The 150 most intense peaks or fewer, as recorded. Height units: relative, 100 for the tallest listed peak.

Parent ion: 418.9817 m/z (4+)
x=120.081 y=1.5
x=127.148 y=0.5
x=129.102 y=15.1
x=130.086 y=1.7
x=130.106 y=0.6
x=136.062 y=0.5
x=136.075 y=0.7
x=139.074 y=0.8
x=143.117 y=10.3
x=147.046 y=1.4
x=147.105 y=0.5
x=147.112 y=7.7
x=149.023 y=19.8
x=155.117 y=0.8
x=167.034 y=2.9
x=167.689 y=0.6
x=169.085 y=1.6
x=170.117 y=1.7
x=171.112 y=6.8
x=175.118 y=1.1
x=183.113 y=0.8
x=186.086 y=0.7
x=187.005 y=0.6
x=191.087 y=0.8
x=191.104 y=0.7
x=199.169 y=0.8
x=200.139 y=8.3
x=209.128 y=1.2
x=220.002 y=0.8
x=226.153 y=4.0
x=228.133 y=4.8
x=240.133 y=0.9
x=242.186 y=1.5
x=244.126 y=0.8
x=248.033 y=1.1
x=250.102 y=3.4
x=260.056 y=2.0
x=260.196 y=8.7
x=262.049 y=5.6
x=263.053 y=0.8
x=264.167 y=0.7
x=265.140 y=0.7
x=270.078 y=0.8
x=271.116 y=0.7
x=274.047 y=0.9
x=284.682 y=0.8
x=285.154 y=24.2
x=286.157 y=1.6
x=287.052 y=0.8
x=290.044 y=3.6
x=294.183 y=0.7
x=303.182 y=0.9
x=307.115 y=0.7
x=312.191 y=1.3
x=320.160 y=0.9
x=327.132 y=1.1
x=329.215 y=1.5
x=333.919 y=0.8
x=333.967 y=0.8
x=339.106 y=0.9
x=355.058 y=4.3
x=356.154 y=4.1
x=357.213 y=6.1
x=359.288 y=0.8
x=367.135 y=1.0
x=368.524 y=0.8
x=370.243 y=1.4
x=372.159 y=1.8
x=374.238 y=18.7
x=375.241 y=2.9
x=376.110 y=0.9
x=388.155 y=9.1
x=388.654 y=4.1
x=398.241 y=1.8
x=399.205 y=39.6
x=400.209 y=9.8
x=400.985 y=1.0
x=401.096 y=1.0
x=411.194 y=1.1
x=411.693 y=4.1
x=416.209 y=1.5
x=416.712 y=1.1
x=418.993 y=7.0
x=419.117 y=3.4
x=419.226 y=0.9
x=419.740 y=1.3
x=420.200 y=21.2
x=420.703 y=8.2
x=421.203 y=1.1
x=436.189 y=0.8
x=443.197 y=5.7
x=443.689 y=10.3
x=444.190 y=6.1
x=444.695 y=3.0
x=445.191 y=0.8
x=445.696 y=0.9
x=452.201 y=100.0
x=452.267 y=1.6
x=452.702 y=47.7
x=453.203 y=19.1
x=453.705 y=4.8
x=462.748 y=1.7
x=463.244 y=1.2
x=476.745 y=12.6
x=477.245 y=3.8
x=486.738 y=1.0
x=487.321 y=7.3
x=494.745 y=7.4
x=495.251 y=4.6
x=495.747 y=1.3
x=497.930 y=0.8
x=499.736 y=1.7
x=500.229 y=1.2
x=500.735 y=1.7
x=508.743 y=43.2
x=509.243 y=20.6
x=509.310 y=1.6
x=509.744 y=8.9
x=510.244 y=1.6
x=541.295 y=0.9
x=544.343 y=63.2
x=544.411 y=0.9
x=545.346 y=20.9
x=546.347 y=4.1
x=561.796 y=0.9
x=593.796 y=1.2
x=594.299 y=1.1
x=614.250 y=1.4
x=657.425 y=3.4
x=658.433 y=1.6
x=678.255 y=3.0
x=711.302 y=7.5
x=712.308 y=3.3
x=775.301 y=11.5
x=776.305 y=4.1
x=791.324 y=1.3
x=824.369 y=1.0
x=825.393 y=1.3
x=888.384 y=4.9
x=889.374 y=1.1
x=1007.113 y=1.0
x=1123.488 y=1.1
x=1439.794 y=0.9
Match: KPGM[Oxidation]SRDDLLGINLK, firm, 99%
Formula: C71H125N21O23S
Theoretical neutral mass: 1671.8978 Da
Intensity explained: 64%
Bonds covered: 8 of 14
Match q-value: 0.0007
Source protein: Malate dehydrogenase (mdh, B8GVT2)
Location: 84-98
Observed mass: 1671.898 Da
Stretches of unproven order: K1-P2, G3-D8
Ions assigned:
129.102 y1-H2O
130.086 y1-NH3
130.106 y1-H2O iso1
143.117 int LG-CO
147.112 y1
171.112 int LG
200.139 int IN-CO
209.128 b2-NH3
226.153 b2
228.133 int IN
242.186 y2-H2O
260.196 y2
285.154 int GIN
286.157 int GIN iso1
329.215 y6 2+
357.213 y3-NH3
374.238 y3
375.241 y3 iso1
398.241 int LGIN
443.197 b8-H2O 2+
443.689 b8-NH3 2+
444.190 b8-NH3 2+ iso1
444.695 b8-NH3 2+ iso2
452.201 b8 2+
452.702 b8 2+ iso1
453.203 b8 2+ iso2
453.705 b8 2+ iso3
487.321 y4
499.736 b9-H2O 2+
500.229 b9-NH3 2+
508.743 b9 2+
509.243 b9 2+ iso1
509.744 b9 2+ iso2
510.244 b9 2+ iso3
544.343 y5
545.346 y5 iso1
546.347 y5 iso2
593.796 b11 2+
594.299 b11 2+ iso1
657.425 y6
658.433 y6 iso1

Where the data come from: Organism of origin: Caulobacter vibrioides NA1000. The study examines three hipBA toxin-antitoxin modules in Caulobacter crescentus and their role in antibiotic persistence and phosphorylation of aminoacyl-tRNA synthetases. These runs are an initial phosphoproteome of unstressed wild-type NA1000 in exponential growth, analysed as strong cation exchange fractions enriched for phosphopeptides. Conditions of this sample: strain: NA1000; material: cells; genotype: wild type; time: exponential phase; medium: PYE; extract: SCX fraction, IMAC phosphopeptide enrichment. Proteins were proteolysed with trypsin. Spectra were recorded on Q Exactive using HCD fragmentation.